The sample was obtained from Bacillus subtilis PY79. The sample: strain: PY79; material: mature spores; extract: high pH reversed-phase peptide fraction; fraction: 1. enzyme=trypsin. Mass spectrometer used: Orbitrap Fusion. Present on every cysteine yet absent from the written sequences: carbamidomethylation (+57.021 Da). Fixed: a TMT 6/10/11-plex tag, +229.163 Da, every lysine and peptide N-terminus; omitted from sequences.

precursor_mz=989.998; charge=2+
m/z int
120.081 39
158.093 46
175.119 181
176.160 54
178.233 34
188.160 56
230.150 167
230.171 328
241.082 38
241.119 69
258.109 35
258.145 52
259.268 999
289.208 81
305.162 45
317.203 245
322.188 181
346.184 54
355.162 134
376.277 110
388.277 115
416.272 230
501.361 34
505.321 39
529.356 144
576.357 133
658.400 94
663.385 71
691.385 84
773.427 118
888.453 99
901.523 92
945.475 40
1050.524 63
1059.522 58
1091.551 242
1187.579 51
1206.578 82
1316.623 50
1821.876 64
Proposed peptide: SVIEDDGNQEVIEFR
Certainty: confident, 99%
Formula: C82[13C]4H136N21[15N]O31 | Share of listed intensity explained: 54% | Cleavages seen: 12 of 14 | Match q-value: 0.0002 | Source protein: Uncharacterized beta-barrel protein YwiB (ywiB, O07624) | Protein positions: 13-27 | Species: Bacillus subtilis | Order not shown by the fragments: V11-E13
Peaks accounted for: 120.081 [Imm-F], 158.093 [y1-NH3], 175.119 [y1], 230.171 [intact tag], 258.109 [internal QE], 289.208 [a1], 305.162 [y2-NH3], 317.203 [b1], 322.188 [y2], 388.277 [a2], 416.272 [b2], 501.361 [a3], 529.356 [b3], 658.400 [b4], 663.385 [y5], 773.427 [b5], 888.453 [b6], 945.475 [b7], 1059.522 [b8], 1091.551 [y9], 1187.579 [b9], 1206.578 [y10], 1316.623 [b10]